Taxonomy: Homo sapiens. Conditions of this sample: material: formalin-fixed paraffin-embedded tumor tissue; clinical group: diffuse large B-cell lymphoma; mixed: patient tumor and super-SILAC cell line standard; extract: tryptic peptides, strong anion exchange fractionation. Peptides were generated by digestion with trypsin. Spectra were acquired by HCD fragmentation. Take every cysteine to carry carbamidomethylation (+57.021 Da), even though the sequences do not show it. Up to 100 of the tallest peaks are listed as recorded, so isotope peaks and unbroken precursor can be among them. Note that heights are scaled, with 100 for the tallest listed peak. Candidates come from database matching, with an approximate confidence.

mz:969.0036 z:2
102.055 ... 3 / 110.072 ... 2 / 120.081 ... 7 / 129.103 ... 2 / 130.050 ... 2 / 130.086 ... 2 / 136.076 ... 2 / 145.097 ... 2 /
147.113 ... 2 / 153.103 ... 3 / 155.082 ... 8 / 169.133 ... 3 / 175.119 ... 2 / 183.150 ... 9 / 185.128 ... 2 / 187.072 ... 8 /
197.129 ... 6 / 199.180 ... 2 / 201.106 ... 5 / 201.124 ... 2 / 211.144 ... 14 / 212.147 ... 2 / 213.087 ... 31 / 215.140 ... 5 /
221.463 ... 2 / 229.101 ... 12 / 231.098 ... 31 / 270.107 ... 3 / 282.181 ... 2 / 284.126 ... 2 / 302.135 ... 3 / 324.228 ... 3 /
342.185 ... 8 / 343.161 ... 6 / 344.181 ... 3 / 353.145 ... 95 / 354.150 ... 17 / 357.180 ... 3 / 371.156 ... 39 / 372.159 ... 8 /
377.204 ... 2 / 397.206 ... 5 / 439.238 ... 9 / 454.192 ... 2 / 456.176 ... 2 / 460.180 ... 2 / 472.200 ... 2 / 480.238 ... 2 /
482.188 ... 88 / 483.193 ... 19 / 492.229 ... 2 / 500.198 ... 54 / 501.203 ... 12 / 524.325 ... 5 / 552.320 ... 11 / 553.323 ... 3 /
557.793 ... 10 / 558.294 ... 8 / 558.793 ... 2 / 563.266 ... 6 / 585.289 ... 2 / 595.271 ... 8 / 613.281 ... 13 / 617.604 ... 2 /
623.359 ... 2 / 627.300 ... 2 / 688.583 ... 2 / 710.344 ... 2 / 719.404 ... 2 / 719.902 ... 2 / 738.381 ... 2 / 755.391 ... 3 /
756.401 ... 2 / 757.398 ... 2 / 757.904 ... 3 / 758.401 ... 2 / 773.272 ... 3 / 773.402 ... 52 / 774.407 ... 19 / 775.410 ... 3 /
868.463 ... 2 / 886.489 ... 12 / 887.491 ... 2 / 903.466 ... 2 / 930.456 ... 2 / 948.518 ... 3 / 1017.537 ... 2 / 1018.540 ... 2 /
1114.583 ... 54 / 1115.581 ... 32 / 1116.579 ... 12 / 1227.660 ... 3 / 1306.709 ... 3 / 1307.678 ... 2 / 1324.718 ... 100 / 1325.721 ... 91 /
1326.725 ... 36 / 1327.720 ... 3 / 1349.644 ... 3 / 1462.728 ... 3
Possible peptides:
1. [Gln->pyro-Glu]-QSATEIPLPMLPLADTEK 99%
Modifications: cyclisation to pyroglutamate on the N-terminus | Chemical formula: C86H141N19O29S | Monoisotopic mass: 1935.9863 Da | Error: +3.3 ppm | Explained intensity: 91% | Cleavages seen: 13 of 17 | Protein match: Septin-1 (SEPTIN1, Q8WYJ6) | Precursor neutral mass: 1935.993 Da | Order taken from the database: Q1-A3, P12-L13, T16-E17
Annotated peaks:
imm E: 102.055
y1-H2O: 129.103
y1-NH3: 130.086
y1: 147.113
int. IP-CO: 183.150
int. LA: 185.128
int. AD: 187.072
int. PM-CO: 201.106
int. IP: 211.144
int. IP M+1: 212.147
int. TE-H2O: 213.087
int. PM: 229.101
int. TE: 231.098
b3: 270.107
int. PLA: 282.181
int. ATE-H2O: 284.126
int. ATE: 302.135
int. IPL: 324.228
int. LPM: 342.185
a4: 343.161
int. TEI: 344.181
b4-H2O: 353.145
b4-H2O M+1: 354.150
b4: 371.156
b4 M+1: 372.159
y3: 377.204
int. PLAD: 397.206
int. PLPM: 439.238
a5: 472.200
b5-H2O: 482.188
b5-H2O M+1: 483.193
y4: 492.229
b5: 500.198
b5 M+1: 501.203
int. PLPML: 552.320
int. PLPML M+1: 553.323
y10++: 557.793
y10++ M+1: 558.294
y10++ M+2: 558.793
y5: 563.266
a6: 585.289
b6-H2O: 595.271
b6: 613.281
int. PMLPLA: 623.359
int. PLADTE: 627.300
y13++: 719.404
y13++ M+1: 719.902
y7-H2O: 755.391
y7-H2O M+1: 756.401
y7: 773.402
y7 M+1: 774.407
y7 M+2: 775.410
y8: 886.489
y8 M+1: 887.491
y9: 1017.537
y9 M+1: 1018.540
y10: 1114.583
y10 M+1: 1115.581
y10 M+2: 1116.579
y11: 1227.660
y12-H2O: 1306.709
y12-NH3: 1307.678
y12: 1324.718
y12 M+1: 1325.721
y12 M+2: 1326.725
y12 M+3: 1327.720